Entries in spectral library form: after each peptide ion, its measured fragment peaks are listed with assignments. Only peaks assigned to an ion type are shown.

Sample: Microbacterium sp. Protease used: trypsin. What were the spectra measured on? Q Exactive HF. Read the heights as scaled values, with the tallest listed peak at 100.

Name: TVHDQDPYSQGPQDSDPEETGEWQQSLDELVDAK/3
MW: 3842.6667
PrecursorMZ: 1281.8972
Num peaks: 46
315.145 6 int(WQ)
333.177 100 y3
338.181 20 b3
341.146 6 int(QDP)
356.146 30 int(PEE)
398.168 16 int(GPQD)
432.245 38 y4
453.211 13 b4
457.192 14 int(PEET)
496.177 36 int(HDQD)
543.205 21 int(PQDSD)
545.329 31 y5
581.267 18 b5
643.258 20 int(PEETGE)
674.368 29 y6
678.282 5 b6-H2O
679.273 5 b6-NH3
696.294 98 b6
789.399 38 y7
902.482 17 y8
928.420 6 a8
956.413 49 b8
989.516 73 y9
1025.434 11 b9-H2O
1043.436 23 b9
1099.556 5 y10-H2O
1100.546 27 y10-NH3
1117.576 40 y10
1153.479 29 b10-H2O
1154.497 25 b10-NH3
1171.499 58 b10
1245.626 31 y11
1431.718 43 y12
1453.622 14 b13
1454.632 17 b13 13C
1568.669 11 b14
1569.665 15 b14 13C
1617.786 29 y14
1618.776 41 y14 13C
1655.663 6 b15
1718.833 25 y15
1753.702 16 b16-NH3
1770.737 44 b16
1847.866 5 y16
2056.959 5 y18-NH3
2073.944 16 y18
Confidence in the match: firm

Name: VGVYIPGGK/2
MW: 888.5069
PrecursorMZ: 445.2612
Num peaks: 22
70.066 12 imm(P)
72.081 100 imm(V)
84.081 1 imm(K-NH3)
86.097 19 imm(L/I)
129.103 11 a2
136.076 13 imm(Y)
155.082 3 int(PG)
157.098 14 b2
204.134 4 y2
211.144 4 int(IP)
212.103 1 int(PGG)
235.144 5 int(VY-CO)
256.167 5 b3
261.156 5 y3
263.139 4 int(VY)
320.160 10 int(GVY)
340.199 5 y4-H2O
358.209 73 y4
471.292 9 y5
634.359 8 y6
733.425 3 y7
790.445 7 y8
Confidence in the match: firm

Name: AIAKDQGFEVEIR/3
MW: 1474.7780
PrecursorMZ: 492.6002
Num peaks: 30
102.055 10 imm(E)
120.081 76 imm(F)
157.134 100 a2
158.092 5 y1-NH3
175.119 25 y1
177.102 5 int(GF-CO)
185.129 22 b2
200.139 11 int(AK)
201.124 4 int(EV-CO)
205.097 4 int(GF)
229.117 3 int(EV)
244.093 8 int(DQ)
244.128 2 int(KD)
271.176 5 y2-NH3
277.117 2 int(FE)
288.203 39 y2
301.113 4 int(DQG)
315.164 7 int(AKD)
399.236 2 y3-H2O
400.223 2 y3-NH3
417.246 17 y3
516.316 27 y4
627.343 8 b6
645.356 28 y5
684.368 9 b7
792.426 7 y6
849.451 15 y7
960.478 7 b9
977.507 8 y8
1092.532 21 y9
Confidence in the match: firm